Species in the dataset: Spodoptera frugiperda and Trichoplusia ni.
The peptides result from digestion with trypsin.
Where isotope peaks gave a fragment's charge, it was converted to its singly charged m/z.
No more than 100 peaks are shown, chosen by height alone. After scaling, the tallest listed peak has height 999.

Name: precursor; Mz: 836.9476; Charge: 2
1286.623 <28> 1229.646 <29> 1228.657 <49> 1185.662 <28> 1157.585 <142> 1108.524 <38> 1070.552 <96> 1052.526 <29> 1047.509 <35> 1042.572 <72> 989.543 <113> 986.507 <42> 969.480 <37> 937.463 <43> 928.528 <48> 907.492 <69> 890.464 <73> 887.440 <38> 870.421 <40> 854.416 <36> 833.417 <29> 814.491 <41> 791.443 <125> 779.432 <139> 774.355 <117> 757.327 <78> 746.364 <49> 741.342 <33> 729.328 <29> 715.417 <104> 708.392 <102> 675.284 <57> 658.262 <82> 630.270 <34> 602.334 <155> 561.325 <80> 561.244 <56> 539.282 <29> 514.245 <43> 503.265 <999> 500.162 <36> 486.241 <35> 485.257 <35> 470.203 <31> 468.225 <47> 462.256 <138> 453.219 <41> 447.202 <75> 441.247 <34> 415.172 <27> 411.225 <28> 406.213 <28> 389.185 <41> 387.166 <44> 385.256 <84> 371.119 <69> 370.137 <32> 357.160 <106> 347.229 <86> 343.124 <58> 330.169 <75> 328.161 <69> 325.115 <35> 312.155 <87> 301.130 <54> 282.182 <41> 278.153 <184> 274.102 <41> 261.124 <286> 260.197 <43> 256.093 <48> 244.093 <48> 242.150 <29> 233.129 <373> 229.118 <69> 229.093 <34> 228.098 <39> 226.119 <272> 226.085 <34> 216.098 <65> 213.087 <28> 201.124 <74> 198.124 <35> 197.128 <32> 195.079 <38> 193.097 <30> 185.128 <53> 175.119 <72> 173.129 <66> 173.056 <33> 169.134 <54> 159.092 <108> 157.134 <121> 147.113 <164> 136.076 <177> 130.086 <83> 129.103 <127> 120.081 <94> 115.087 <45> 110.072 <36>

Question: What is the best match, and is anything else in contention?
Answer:
#1 ALPYWNNVIVPQMK - 99%

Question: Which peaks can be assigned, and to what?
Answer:
147.113: y1 +K
278.153: y2 +M
406.213: y3 +Q
503.265: y4 +P
602.334: y5 +V
715.417: y6 +I
814.491: y7 +V
928.528: y8 +N
1042.572: y9 +N
1228.657: y10 +W
185.128: b2 +AL
282.182: b3 +P
129.103: y1-H2O
130.086: y1-NH3
261.124: y2-NH3
389.185: y3-NH3
485.257: y4-H2O
486.241: y4-NH3
157.134: a2
328.161: int. NNV
357.160: int. PQM
415.172: int. WNN
441.247: int. NNVI
447.202: int. PYW
514.245: int. WNNV
561.244: int. PYWN
675.284: int. PYWNN
774.355: int. PYWNNV
136.076: imm Y
159.092: imm W

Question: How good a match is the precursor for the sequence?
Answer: The expected m/z is 836.9476, making the error 0.0 ppm.

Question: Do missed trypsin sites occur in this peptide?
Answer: No missed cleavages.

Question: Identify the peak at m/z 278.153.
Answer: m/z 278.153 = y2; the last 2 residues (MK), charge 1+.